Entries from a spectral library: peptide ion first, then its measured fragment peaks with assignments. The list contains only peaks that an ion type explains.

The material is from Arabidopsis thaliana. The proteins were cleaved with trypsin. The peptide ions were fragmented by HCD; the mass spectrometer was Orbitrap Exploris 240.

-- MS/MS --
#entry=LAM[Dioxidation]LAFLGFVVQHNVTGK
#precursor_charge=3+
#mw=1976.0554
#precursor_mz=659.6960
ProductMz & Int. (%) & annotation \\
110.072 & 20 & immonium H \\
120.081 & 100 & immonium F \\
129.103 & 31 & y1-H2O \\
130.087 & 14 & y1-NH3 \\
147.113 & 22 & y1 \\
157.134 & 54 & a2 \\
185.129 & 38 & b2 \\
204.135 & 8 & y2 \\
305.181 & 13 & y3 \\
348.160 & 71 & b3 \\
518.295 & 9 & y5 \\
532.273 & 8 & b5 \\
655.356 & 14 & y6 \\
723.401 & 8 & y13^2 \\
723.898 & 9 & y13^2 iso1 \\
783.409 & 9 & y7 \\
882.481 & 16 & y8 \\
887.471 & 15 & b16^2 \\
981.555 & 9 & y9 \\
1185.656 & 31 & y11 \\
1298.717 & 8 & y12 \\
Certainty: 0.90

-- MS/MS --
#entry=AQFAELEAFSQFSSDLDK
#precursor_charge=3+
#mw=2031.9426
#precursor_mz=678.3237
ProductMz & Int. (%) & annotation \\
120.081 & 100 & immonium F \\
129.103 & 16 & y1-H2O \\
130.086 & 6 & y1-NH3 \\
147.113 & 13 & y1 \\
183.077 & 11 & b2-NH3 \\
200.104 & 19 & b2 \\
262.141 & 9 & y2 \\
314.173 & 5 & internal AEL \\
347.169 & 5 & b3 \\
348.157 & 7 & internal FAE \\
547.246 & 4 & b5 \\
577.286 & 8 & y5 \\
660.322 & 5 & b6 \\
664.313 & 16 & y6 \\
789.391 & 6 & b7 \\
811.388 & 22 & y7 \\
860.419 & 5 & b8 \\
922.423 & 9 & y8-NH3 \\
939.461 & 4 & y8 \\
1026.464 & 13 & y9 \\
Certainty: 0.99